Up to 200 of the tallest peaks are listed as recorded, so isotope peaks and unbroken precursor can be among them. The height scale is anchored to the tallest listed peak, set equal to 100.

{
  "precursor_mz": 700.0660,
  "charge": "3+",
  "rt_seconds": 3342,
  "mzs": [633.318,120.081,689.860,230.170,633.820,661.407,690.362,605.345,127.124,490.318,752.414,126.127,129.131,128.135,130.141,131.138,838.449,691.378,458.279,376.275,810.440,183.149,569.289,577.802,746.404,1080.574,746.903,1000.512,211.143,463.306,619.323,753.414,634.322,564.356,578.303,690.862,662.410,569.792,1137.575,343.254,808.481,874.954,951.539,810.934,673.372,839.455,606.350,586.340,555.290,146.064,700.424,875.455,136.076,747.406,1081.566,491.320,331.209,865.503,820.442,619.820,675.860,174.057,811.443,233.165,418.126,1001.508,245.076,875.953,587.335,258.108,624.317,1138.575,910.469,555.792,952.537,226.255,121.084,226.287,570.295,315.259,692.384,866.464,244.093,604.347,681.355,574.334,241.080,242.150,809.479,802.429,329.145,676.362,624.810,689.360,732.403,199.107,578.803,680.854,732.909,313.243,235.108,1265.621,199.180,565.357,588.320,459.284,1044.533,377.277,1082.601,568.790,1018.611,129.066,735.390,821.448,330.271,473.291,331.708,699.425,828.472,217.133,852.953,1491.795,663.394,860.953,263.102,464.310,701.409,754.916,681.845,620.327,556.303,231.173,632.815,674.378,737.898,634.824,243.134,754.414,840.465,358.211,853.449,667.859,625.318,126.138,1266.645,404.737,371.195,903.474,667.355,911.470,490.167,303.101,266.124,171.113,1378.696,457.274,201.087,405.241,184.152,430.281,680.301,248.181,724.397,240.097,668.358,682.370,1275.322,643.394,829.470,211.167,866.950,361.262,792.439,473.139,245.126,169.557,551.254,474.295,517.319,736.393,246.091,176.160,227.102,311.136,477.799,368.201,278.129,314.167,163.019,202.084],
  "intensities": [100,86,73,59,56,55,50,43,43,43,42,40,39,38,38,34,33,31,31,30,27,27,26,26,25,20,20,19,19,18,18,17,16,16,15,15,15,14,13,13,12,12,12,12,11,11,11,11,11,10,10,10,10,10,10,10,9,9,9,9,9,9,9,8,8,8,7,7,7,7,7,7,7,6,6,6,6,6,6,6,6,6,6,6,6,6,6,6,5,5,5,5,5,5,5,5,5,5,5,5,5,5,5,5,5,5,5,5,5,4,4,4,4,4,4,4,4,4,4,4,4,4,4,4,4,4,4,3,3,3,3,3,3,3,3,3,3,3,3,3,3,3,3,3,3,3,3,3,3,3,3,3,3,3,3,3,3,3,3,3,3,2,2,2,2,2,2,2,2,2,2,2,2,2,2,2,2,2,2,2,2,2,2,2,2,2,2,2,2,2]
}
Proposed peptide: (tmt)-ISSSSFIEPIFPTSK(tmt) - 99%
Modified residues: a TMT 6/10/11-plex tag on the N-terminus and a TMT 6/10/11-plex tag on K15
Precursor mass error: -0.1 ppm
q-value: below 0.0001
Protein: Protein O-mannosyl-transferase TMTC3 (TMTC3, Q6ZXV5)
Taxon: Homo sapiens
Measured neutral mass: 2097.176 Da
Order not fixed by the main ion series: P9-I10
Ion assignments: 376.275 y_1 | 463.306 y_2 | 564.356 y_3 | 661.407 y_4 | 331.209 y_4²⁺ | 808.481 y_5 | 404.737 y_5²⁺ | 1018.611 y_7 | 574.334 y_8²⁺ | 343.254 b_1 | 430.281 b_2 | 517.319 b_3 | 604.347 b_4 | 691.378 b_5 | 838.449 b_6 | 951.539 b_7 | 1080.574 b_8 | 643.394 y_4-H2O | 586.340 b_4-H2O | 673.372 b_5-H2O | 820.442 b_6-H2O | 315.259 a_1 | 358.211 int PIF | 120.081 imm(F) | 230.170 cleaved tag | 126.127 tag reporter | 127.124 tag reporter | 128.135 tag reporter | 129.131 tag reporter | 130.141 tag reporter | 131.138 tag reporter | 121.084 imm(F) 13C | 231.173 cleaved tag 13C | 331.708 y_4²⁺ 13C | 377.277 y_1 13C | 405.241 y_5²⁺ 13C | 464.310 y_2 13C | 565.357 y_3 13C | 662.410 y_4 13C | 674.378 b_5-H2O 13C | 692.384 b_5 13C | 809.479 y_5 13C | 821.448 b_6-H2O 13C | 839.455 b_6 13C | 840.465 b_6 13C2 | 952.537 b_7 13C

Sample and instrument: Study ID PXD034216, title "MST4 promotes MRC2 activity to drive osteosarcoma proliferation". The sample was obtained from Homo sapiens. Recorded for this sample: strain: SaOS-2; material: osteosarcoma cells; tmt mix: MST4 overexpression and empty vector control, three replicates each. Proteins were cut into peptides with trypsin. Measured on Orbitrap Fusion (HCD).